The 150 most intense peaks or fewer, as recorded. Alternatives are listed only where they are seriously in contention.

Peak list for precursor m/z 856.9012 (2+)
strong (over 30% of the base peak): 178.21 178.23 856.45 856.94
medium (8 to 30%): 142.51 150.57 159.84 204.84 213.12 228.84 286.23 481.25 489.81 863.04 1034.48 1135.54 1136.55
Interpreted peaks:
- y7, 1034.48
- y8 +T, 1135.54
- y8 isotope, 1136.55
ID: WDYLTQVEK[GG]EC[Carbamidomethyl]K - possible; or WDYLTQVEKEC[Carbamidomethyl]K[GG] - unlikely
Observed mass: 1711.788 Da

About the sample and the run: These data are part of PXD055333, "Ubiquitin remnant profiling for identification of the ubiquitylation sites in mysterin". Species: Homo sapiens. Conditions of this sample: strain: HEK293T; material: cells; genotype: mysterin ATPase mutant (K2426A/K2775A) overexpression; extract: K-ε-GG ubiquitin remnant peptide enrichment. Protein cleavage by trypsin. Peptides were fragmented with HCD and the spectra were recorded on Orbitrap Fusion Lumos.